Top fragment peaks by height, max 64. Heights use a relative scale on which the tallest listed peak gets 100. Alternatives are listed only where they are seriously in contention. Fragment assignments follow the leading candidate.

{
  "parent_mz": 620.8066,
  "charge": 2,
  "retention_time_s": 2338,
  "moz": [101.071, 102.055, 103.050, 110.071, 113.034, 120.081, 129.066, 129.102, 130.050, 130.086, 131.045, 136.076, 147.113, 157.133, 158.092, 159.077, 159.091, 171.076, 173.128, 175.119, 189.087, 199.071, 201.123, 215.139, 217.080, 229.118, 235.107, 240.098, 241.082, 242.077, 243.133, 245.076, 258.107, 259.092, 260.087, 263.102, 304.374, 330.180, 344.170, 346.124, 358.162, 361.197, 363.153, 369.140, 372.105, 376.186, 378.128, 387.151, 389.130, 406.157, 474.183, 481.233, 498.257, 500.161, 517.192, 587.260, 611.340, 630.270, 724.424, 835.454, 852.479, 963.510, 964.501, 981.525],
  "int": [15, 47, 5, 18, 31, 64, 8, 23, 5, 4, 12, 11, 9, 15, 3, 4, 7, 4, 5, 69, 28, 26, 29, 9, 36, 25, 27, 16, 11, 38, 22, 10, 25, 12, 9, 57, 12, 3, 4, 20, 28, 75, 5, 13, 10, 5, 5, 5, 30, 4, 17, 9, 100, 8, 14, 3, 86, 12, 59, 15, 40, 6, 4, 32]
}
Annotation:
y3 498.26
y4 611.34
y2 361.20
y1 175.12
y5 724.42
immonium E 102.06
y6 852.48
b2-H2O 242.08
y7 981.53
b3 389.13
internal EQ 258.11
immonium H 110.07
internal EQ-H2O 240.10
immonium Q 101.07
y6-NH3 835.45
b4 517.19
internal EEQ-H2O 369.14
b1 131.05
internal EE 259.09
b5 630.27
internal EE-H2O 241.08
b2 260.09
y3-NH3 481.23
b4-NH3 500.16
immonium W 159.09
y7-H2O 963.51
internal EEQ 387.15
a1 103.05
y7-NH3 964.50
y2-NH3 344.17
y1-NH3 158.09
Hits:
1. (+43.01)-SEEQLLHWR, strong, 90%
Modifications: carbamylation on the N-terminus; Formula: C54H81N17O17; Precursor mass error: -0.8 ppm; Matched intensity: 59%; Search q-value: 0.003; Order not shown by the fragments: none

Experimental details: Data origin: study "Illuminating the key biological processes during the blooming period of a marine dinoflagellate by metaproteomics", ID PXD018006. The biological material was derived from Prorocentrum donghaiense. The sample: material: cells (field phytoplankton); setting: coastal sea, dinoflagellate bloom area; extract: tryptic peptides, high-pH reversed-phase fraction. enzyme=trypsin. Spectra were acquired by HCD fragmentation; the instrument was Q Exactive HF.